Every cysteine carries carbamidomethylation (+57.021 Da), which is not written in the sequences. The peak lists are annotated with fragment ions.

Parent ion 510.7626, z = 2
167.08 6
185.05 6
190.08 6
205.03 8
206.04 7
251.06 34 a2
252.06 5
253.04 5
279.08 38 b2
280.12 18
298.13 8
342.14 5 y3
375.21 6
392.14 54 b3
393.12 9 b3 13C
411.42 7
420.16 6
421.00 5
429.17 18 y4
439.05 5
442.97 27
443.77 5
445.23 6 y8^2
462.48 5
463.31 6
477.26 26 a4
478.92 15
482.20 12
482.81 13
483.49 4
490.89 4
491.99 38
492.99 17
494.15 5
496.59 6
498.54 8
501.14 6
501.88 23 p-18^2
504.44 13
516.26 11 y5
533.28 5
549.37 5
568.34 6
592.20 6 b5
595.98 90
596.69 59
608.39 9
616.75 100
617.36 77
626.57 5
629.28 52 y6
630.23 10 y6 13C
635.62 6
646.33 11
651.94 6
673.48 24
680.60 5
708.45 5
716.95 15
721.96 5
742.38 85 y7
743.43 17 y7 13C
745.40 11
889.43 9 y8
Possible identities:
- MFLISSSVH 0.99
Modifications: none
Calculated mass: 1019.5110 Da
Intensity explained: 36%
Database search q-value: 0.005
Precursor neutral mass: 1019.511 Da
Stretches of unproven order: S7-H9

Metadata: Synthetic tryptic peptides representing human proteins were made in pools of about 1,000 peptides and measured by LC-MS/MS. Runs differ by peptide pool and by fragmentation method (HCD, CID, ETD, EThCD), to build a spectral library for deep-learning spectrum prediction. Instrument and fragmentation method: Orbitrap Fusion ETD, CID. Fragment tolerance: 0.5 m/z. These are synthetic peptides, not a digest.